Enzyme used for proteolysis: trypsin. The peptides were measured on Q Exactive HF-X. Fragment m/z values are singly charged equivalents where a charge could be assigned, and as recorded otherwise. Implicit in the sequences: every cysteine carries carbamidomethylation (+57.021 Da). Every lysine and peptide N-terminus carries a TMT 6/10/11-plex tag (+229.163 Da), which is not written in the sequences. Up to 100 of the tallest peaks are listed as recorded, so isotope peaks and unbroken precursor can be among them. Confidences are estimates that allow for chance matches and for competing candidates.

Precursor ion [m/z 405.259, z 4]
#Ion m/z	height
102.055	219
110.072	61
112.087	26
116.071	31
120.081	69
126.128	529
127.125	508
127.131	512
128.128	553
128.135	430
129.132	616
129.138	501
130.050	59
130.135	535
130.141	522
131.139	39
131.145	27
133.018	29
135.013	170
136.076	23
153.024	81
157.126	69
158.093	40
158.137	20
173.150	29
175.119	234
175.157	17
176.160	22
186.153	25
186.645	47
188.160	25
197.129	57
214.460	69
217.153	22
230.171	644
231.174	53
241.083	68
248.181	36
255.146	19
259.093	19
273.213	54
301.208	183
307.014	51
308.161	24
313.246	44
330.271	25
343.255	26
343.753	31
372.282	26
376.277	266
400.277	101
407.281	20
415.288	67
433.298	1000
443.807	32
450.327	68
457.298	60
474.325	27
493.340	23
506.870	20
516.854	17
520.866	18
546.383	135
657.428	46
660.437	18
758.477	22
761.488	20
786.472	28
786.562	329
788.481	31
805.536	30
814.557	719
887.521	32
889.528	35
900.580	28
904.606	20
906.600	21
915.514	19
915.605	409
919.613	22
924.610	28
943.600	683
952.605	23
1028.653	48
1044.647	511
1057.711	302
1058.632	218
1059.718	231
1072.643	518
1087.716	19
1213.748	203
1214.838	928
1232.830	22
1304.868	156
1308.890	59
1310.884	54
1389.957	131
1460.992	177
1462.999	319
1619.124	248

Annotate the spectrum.
y1 376.28
y2 433.30
y2++ 217.15
y3 546.38
b1 301.21
b2 400.28
b3 457.30
b4 814.56
b5 943.60
b6 1072.64
y2-H2O 415.29
a1 273.21
a2 372.28
a4 786.56
a5 915.61
a6 1044.65
imm(E) 102.06
cleaved tag 230.17
reporter 126.13
reporter 127.13
reporter 127.13
reporter 128.13
reporter 128.14
reporter 129.13
reporter 129.14
reporter 130.14
reporter 130.14
reporter 131.14
reporter 131.15
cleaved tag M+1 231.17

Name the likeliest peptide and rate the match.
AVGKEELGK [99%]